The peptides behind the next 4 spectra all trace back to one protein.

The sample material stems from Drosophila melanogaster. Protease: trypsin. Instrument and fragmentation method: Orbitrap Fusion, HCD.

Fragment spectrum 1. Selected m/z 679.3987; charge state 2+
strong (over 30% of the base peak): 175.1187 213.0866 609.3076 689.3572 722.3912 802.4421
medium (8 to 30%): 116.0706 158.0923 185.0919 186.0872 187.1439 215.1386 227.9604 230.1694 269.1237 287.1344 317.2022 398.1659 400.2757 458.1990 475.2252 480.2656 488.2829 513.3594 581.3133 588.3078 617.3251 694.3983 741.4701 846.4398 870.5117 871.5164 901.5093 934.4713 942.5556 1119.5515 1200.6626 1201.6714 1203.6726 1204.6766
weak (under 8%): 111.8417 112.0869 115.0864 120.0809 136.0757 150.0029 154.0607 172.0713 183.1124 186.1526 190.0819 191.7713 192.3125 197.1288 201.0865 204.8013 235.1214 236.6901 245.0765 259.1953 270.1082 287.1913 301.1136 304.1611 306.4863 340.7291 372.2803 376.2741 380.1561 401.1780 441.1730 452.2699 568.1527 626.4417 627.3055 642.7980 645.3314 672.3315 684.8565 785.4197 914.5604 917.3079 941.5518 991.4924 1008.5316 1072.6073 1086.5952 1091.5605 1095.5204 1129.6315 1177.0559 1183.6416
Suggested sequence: (+229.16)-GLLLDEALER
How sure: secure
Matched peaks:
  175.1187 y1
  304.1611 y2
  488.2829 y4
  617.3251 y5
  287.1913 b1
  400.2757 b2
  513.3594 b3
  626.4417 b4
  741.4701 b5
  870.5117 b6
  941.5518 b7
  158.0923 y1-NH3
  287.1344 y2-NH3
  259.1953 a1
  372.2803 a2
  112.0869 immonium R-NH3
  230.1694 tag ion

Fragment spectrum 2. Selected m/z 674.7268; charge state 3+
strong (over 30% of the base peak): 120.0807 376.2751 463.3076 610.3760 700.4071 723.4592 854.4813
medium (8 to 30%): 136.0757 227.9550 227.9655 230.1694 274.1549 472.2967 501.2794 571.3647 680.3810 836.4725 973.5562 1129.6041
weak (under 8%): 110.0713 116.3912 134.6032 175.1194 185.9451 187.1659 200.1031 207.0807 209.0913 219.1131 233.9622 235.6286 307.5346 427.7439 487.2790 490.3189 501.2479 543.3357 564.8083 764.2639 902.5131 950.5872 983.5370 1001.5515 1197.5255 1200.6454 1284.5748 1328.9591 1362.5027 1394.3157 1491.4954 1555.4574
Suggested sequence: (+229.16)-ELVEPGFAGAVIFSK(+229.16)
How sure: secure
Matched peaks:
  376.2751 y1
  463.3076 y2
  610.3760 y3
  723.4592 y4
  950.5872 y7
  472.2967 b2
  571.3647 b3
  700.4071 b4
  854.4813 b6
  1001.5515 b7
  1129.6041 b9
  1200.6454 b10
  836.4725 b6-H2O
  983.5370 b7-H2O
  973.5562 a7
  200.1031 int. AGA
  219.1131 int. FA
  501.2479 int. PGFAGA
  120.0807 immonium F
  230.1694 tag ion

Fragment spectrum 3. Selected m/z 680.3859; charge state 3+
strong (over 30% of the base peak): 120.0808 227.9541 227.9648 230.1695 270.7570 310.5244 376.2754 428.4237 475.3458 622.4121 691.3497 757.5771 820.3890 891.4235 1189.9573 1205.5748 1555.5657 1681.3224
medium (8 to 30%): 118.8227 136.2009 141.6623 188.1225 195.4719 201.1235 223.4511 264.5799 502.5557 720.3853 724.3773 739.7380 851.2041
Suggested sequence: (+229.16)-MC(+57.02)VAEALSNLVFVK(+229.16)
How sure: secure
Matched peaks:
  376.2754 y1
  475.3458 y2
  622.4121 y3
  691.3497 b4
  820.3890 b5
  891.4235 b6
  1205.5748 b9
  120.0808 immonium F
  230.1695 tag ion

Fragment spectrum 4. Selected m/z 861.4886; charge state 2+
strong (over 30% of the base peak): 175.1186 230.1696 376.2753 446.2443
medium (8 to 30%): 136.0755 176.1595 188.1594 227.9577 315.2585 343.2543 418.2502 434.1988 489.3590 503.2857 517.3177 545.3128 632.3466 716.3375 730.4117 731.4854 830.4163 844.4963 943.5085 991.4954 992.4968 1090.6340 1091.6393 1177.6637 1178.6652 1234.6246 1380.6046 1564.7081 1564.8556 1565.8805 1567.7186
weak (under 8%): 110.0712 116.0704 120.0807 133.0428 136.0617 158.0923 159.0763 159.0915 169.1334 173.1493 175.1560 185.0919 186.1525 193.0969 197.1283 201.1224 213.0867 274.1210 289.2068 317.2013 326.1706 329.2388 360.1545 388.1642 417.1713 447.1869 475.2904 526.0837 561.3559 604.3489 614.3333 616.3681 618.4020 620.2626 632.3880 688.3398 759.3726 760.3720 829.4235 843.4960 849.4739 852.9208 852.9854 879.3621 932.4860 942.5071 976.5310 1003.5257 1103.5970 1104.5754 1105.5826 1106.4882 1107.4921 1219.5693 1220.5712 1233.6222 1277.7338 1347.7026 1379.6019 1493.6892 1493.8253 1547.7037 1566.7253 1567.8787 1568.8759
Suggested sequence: (+229.16)-SEVSPFDLELK(+229.16)
How sure: secure
Matched peaks:
  376.2753 y1
  489.3590 y2
  618.4020 y3
  731.4854 y4
  1090.6340 y7
  1177.6637 y8
  317.2013 b1
  446.2443 b2
  545.3128 b3
  632.3466 b4
  991.4954 b7
  1104.5754 b8
  1233.6222 b9
  614.3333 b4-H2O
  289.2068 a1
  418.2502 a2
  517.3177 a3
  604.3489 a4
  360.1545 int. PFD
  447.1869 int. SPFD
  120.0807 immonium F
  230.1696 tag ion
  1178.6652 y8 iso1

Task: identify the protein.
Phosphoribosylformylglycinamidine synthase (Pfas, P35421).

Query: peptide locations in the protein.
ELVEPGFAGAVIFSK (535-549), SEVSPFDLELK (628-638), GLLLDEALER (666-675), MCVAEALSNLVFVK (750-763).

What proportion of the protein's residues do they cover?
The sequence coverage is 50 of 1354 residues, equal to 4%.